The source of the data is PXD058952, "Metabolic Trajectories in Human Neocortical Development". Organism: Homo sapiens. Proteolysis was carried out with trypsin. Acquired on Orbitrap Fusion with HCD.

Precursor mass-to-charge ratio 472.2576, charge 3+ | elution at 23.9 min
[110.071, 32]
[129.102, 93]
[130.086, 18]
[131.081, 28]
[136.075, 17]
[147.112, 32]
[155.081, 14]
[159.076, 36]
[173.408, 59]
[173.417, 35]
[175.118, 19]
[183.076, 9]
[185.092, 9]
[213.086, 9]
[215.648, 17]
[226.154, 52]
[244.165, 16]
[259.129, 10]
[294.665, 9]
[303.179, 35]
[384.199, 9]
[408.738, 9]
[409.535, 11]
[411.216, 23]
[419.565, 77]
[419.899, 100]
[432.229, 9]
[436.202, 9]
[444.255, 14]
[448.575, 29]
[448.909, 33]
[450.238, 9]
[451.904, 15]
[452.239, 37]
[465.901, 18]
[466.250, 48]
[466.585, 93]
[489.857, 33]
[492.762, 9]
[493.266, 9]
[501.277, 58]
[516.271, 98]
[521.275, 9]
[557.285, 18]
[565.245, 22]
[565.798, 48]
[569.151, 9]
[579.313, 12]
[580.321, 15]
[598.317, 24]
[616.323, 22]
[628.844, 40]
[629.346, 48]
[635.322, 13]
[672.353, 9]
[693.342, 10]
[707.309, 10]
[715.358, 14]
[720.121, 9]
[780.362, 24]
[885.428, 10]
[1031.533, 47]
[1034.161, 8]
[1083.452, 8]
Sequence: ASPKPAGLKESSDK 99%
Monoisotopic mass: 1413.7464 Da | Explained intensity: 46% | Species: Homo sapiens | Cleavage: one end was not made by the enzyme
Fragment matches:
y1-H2O 129.102
y1-NH3 130.086
a2 131.081
y1 147.112
b2 159.076
y12+++ 419.565
y12+++ 13C 419.899
y8++ 432.229
y4 436.202
y13+++ 448.575
y13+++ 13C 448.909
precursor-H2O+++ 466.250
y10++ 516.271
y5 565.245
y11++ 580.321
y12++ 628.844
y12++ 13C 629.346
y13++ 672.353
y6 693.342
y10 1031.533